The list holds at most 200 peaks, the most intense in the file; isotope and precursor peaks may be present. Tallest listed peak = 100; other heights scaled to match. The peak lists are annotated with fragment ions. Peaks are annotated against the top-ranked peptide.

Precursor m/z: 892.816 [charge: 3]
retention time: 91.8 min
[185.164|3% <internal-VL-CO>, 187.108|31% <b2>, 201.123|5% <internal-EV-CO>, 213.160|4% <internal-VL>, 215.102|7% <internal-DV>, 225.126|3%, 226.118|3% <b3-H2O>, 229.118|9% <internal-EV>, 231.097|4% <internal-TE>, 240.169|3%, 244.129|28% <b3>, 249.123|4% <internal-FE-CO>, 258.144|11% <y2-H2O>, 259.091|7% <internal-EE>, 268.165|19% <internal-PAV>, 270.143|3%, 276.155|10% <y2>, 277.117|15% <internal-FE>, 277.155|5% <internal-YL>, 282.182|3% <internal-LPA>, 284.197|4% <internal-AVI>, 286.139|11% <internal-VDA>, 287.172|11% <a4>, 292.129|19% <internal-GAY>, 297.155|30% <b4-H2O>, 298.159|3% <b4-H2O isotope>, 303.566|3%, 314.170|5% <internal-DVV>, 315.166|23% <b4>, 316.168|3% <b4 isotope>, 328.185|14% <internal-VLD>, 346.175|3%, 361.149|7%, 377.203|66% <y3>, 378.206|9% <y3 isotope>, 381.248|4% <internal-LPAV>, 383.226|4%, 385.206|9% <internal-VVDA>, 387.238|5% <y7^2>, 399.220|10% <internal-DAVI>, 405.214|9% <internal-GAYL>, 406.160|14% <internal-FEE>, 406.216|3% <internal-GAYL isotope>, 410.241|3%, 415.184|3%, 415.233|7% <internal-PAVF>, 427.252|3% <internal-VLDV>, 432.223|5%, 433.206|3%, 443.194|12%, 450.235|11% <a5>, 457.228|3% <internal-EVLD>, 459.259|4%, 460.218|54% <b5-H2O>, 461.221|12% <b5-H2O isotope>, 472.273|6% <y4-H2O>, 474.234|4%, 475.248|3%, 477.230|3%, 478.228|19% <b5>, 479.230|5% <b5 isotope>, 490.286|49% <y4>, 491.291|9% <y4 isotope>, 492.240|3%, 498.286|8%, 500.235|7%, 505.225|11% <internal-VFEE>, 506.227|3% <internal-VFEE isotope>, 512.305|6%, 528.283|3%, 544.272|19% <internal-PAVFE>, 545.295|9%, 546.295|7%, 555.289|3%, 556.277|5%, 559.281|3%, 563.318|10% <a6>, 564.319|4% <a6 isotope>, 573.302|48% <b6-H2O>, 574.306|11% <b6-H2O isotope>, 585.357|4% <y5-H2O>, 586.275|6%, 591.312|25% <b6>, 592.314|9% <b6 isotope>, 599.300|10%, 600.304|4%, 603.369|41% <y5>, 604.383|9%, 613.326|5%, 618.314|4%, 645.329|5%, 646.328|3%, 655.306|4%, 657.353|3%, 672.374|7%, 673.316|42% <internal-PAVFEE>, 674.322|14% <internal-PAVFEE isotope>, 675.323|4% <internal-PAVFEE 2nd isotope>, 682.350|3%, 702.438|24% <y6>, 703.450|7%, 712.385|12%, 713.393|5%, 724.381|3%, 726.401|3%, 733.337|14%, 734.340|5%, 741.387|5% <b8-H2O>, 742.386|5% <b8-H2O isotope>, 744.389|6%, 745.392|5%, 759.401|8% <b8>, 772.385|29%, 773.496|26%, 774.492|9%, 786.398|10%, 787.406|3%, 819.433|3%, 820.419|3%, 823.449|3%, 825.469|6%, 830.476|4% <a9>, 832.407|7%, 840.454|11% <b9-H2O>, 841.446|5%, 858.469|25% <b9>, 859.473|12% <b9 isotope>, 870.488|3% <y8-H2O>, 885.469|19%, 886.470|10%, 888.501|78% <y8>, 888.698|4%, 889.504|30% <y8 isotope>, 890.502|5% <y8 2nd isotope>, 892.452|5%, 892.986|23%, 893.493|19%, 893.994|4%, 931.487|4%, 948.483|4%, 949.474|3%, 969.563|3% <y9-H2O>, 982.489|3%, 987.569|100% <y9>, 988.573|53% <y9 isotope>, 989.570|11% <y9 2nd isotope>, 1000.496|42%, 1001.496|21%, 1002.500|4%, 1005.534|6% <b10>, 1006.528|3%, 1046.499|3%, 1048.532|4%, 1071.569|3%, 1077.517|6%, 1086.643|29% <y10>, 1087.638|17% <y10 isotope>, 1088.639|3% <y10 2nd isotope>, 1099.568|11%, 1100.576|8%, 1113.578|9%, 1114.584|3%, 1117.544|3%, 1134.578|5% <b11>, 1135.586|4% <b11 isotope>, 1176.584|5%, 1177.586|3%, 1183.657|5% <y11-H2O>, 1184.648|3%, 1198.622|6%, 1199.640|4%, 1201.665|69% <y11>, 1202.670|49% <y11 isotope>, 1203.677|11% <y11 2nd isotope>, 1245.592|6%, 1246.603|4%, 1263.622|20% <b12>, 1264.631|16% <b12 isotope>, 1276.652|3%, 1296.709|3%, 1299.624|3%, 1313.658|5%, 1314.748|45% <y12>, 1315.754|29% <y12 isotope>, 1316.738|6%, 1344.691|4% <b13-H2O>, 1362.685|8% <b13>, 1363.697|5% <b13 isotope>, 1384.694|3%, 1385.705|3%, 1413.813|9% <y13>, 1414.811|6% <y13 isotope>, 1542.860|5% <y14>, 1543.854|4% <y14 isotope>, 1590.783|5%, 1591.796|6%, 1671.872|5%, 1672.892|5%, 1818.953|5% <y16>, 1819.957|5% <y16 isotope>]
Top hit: SVGAYLPAVFEEVLDVVDAVILTEK (confidence 99%)
Modified residues: none
Matched intensity: 71%
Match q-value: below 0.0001
Protein: Major vault protein (MVP, Q3SYU9)
Residues: 200-224
Neutral mass: 2675.426 Da
Order not fixed by the main ion series: S1-V2, P7-A8, E24-K25

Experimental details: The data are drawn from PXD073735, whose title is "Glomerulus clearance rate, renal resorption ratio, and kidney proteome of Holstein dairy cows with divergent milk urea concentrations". Sample species: Bos taurus. The sample: strain: German Holstein; material: kidney cortex and medulla; medium: total mixed ration, 15% crude protein. The protease used was trypsin. Acquisition was done on Q Exactive HF.